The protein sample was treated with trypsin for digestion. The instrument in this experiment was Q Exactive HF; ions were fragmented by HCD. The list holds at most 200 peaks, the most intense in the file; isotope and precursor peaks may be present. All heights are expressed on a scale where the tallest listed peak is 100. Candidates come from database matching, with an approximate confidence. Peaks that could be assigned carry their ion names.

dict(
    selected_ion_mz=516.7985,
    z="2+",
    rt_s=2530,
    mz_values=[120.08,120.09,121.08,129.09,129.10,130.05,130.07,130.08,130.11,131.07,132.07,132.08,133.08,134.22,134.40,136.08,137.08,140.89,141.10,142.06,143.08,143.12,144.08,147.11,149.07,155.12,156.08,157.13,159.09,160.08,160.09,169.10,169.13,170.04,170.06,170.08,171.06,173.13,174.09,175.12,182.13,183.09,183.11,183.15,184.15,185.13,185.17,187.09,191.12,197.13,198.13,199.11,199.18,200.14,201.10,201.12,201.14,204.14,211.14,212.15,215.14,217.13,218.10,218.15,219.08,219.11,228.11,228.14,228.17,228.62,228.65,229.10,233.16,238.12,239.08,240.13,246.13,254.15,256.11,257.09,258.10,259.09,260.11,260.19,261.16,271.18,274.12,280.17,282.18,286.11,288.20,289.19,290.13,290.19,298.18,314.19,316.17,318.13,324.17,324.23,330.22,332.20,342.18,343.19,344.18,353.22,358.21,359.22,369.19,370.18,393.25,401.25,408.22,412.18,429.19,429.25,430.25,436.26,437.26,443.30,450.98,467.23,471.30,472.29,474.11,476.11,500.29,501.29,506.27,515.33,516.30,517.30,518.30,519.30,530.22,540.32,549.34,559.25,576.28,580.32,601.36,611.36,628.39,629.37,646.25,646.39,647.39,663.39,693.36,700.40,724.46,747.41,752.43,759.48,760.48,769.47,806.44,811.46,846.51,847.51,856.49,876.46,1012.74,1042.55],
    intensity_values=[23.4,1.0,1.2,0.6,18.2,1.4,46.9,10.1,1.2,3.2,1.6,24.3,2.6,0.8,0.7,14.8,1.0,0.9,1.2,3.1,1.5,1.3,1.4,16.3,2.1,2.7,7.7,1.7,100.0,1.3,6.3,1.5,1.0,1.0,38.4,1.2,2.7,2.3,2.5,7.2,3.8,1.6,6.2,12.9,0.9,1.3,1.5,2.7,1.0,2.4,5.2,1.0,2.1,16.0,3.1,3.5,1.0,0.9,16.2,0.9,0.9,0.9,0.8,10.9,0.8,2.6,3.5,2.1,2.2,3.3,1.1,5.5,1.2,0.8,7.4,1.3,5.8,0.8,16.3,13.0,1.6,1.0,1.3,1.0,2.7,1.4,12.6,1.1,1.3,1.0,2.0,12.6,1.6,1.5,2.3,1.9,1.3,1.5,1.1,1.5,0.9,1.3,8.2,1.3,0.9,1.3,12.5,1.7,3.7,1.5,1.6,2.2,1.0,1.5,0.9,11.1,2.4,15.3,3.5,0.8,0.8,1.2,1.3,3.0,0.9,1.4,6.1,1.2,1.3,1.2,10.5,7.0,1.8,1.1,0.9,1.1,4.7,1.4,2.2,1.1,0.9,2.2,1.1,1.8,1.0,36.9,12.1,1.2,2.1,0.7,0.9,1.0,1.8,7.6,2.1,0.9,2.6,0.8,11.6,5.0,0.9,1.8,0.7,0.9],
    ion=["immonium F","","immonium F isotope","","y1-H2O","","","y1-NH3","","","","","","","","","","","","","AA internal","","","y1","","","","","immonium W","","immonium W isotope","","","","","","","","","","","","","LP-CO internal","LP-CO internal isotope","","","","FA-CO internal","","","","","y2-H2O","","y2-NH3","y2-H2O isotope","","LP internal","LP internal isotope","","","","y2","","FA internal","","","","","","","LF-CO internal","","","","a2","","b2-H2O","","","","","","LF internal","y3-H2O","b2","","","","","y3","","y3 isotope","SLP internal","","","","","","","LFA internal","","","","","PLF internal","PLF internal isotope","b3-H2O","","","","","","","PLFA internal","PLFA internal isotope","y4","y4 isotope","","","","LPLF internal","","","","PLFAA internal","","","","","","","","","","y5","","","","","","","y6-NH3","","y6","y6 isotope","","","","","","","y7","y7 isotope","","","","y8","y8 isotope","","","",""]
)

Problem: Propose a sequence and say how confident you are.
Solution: WSLPLFAAK - high

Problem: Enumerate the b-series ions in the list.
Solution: b2.

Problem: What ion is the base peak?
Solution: m/z 159.09, ion immonium W, the immonium ion of tryptophan.

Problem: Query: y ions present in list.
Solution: y1, y2, y3, y4, y5, y6, y7 and y8.

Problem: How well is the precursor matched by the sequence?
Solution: By calculation the m/z is 516.7975, which means an error of +2.0 ppm.